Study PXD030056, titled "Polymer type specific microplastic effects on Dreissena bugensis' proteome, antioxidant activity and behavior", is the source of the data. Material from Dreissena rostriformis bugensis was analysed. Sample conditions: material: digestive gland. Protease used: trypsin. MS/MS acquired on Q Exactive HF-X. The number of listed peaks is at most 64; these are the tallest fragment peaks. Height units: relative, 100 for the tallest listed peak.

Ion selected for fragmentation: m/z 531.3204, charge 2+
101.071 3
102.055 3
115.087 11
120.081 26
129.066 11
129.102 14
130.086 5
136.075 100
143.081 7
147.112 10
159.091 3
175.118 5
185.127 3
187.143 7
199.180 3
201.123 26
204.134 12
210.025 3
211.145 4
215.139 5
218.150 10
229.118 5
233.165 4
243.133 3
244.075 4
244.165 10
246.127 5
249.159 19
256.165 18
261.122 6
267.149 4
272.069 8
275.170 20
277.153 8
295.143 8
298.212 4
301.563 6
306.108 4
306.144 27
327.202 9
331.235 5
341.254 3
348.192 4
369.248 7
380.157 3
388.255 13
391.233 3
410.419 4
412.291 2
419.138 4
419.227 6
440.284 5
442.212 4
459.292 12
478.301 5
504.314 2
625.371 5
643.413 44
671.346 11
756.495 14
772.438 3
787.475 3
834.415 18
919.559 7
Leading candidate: AAYLLAALAGK
How sure: 99%
PTMs: none
Chemical formula: C50H84N12O13
Precursor error: -1.7 ppm
Cleavages seen: 8 of 10
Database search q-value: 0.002
Protein match: Large ribosomal subunit protein P2 (DPMN_033989, A0A9D4M6P6)
Residues: 5-15
Observed mass: 1060.626 Da
Specificity: one end was not made by the enzyme
Assignments:
101.071 3 int AG-28
102.055 3 unassigned
115.087 11 a2
120.081 26 unassigned
129.066 11 int AG
129.102 14 y1-18
130.086 5 y1-17
136.075 100 imm(Y)
143.081 7 b2
147.112 10 y1
159.091 3 unassigned
175.118 5 unassigned
185.127 3 int LA
187.143 7 unassigned
199.180 3 unassigned
201.123 26 unassigned
204.134 12 y2
210.025 3 unassigned
211.145 4 unassigned
215.139 5 unassigned
218.150 10 unassigned
229.118 5 unassigned
233.165 4 unassigned
243.133 3 unassigned
244.075 4 unassigned
244.165 10 unassigned
246.127 5 unassigned
249.159 19 int YL-28
256.165 18 int LAA
261.122 6 unassigned
267.149 4 unassigned
272.069 8 unassigned
275.170 20 y3
277.153 8 int YL
295.143 8 unassigned
298.212 4 int LLA
301.563 6 unassigned
306.108 4 unassigned
306.144 27 b3
327.202 9 int AALA
331.235 5 unassigned
341.254 3 unassigned
348.192 4 int AYL
369.248 7 int LLAA
380.157 3 unassigned
388.255 13 y4
391.233 3 a4
410.419 4 unassigned
412.291 2 unassigned
419.138 4 unassigned
419.227 6 b4
440.284 5 unassigned
442.212 4 unassigned
459.292 12 y5
478.301 5 unassigned
504.314 2 unassigned
625.371 5 unassigned
643.413 44 y7
671.346 11 unassigned
756.495 14 y8
772.438 3 unassigned
787.475 3 b8
834.415 18 unassigned
919.559 7 y9